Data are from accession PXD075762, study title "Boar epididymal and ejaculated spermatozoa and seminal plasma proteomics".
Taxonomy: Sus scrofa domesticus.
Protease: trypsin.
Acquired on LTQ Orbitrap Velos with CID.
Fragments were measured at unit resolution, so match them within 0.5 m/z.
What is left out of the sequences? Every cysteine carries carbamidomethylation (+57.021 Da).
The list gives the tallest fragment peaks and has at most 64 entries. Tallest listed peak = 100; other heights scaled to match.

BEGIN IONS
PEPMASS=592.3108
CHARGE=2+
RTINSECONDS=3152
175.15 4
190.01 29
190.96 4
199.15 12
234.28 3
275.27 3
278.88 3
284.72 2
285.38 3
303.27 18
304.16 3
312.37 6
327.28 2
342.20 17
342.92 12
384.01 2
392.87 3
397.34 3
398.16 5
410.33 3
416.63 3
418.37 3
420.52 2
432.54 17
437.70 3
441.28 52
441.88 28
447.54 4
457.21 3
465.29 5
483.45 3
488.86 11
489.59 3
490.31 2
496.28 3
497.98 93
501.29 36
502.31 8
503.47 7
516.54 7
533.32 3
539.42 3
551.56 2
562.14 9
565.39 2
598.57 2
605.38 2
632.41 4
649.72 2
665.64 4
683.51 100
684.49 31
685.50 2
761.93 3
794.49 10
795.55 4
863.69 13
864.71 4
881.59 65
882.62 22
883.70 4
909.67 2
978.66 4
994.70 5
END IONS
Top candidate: (ac)-M(ox)LPTPPSQVR
Match probability: 99%
Modifications: acetylation on the N-terminus and oxidation on M1
Monoisotopic mass: 1182.6067 Da
Error: +0.3 ppm
Intensity explained: 71%
Backbone bonds with an ion: 5 of 9
Labelled peaks: {"175.15": "y1", "683.51": "y6", "342.20": "y6^2", "392.87": "y7^2", "881.59": "y8", "441.28": "y8^2", "994.70": "y9", "497.98": "y9^2", "190.01": "b1", "303.27": "b2", "501.29": "b4", "432.54": "y8-H2O^2", "488.86": "y9-H2O^2", "483.45": "b4-H2O", "275.27": "a2", "502.31": "b4 iso1", "684.49": "y6 iso1", "882.62": "y8 iso1"}